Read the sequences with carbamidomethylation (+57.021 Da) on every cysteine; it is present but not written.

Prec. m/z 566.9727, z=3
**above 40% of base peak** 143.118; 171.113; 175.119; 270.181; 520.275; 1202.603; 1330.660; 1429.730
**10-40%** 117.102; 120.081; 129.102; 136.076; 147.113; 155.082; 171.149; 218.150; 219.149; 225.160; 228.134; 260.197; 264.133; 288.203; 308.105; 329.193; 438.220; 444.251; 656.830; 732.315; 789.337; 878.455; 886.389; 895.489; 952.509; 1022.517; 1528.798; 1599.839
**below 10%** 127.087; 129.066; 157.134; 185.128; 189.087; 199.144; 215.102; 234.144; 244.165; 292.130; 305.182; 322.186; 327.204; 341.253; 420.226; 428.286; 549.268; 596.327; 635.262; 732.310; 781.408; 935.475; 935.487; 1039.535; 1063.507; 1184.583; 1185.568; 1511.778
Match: VAVVQYSGPGQQRPGR
Estimated confidence: 0.99
Could also be: none close
Mods: none
Formula: C73H119N25O22
Precursor mass error: +0.1 ppm
Protein: Collagen alpha-1(VI) chain (COL6A1, A0A8C0Z1U8)
Location: 871-886
Organism: Canis lupus
Measured neutral mass: 1697.896 Da
Peaks accounted for: 127.087 internal GP-CO | 136.076 Y immonium | 143.118 a2 | 155.082 internal GP | 171.113 b2 | 171.149 internal VV-CO | 175.119 y1 | 199.144 internal VV | 228.134 internal VQ | 264.133 internal QY-CO | 270.181 b3 | 292.130 internal QY | 327.204 internal VVQ | 329.193 y3 | 520.275 y10++ | 596.327 y5-NH3 | 656.830 y12-H2O++ | 781.408 y7-NH3 | 878.455 y8-NH3 | 895.489 y8 | 935.475 y9-NH3 | 952.509 y9 | 1022.517 y10-NH3 | 1039.535 y10 | 1184.583 y11-H2O | 1185.568 y11-NH3 | 1202.603 y11 | 1330.660 y12 | 1429.730 y13 | 1511.778 y14-NH3 | 1528.798 y14 | 1599.839 y15

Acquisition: Organism: Canis lupus familiaris. Conditioned DMEM low glucose collected 48 h after infection (MOI 0.5) or mock; DTT/iodoacetamide, TCA/deoxycholate precipitation, trypsin digestion; EASY-nLC 1200 2 h gradient, Q Exactive Plus DDA top12; spectral counting. Sample conditions: material: secretome (conditioned medium) of adipose-derived mesenchymal stem cells; medium: DMEM low glucose. Proteins were proteolysed with trypsin. Acquisition was done on Q Exactive Plus.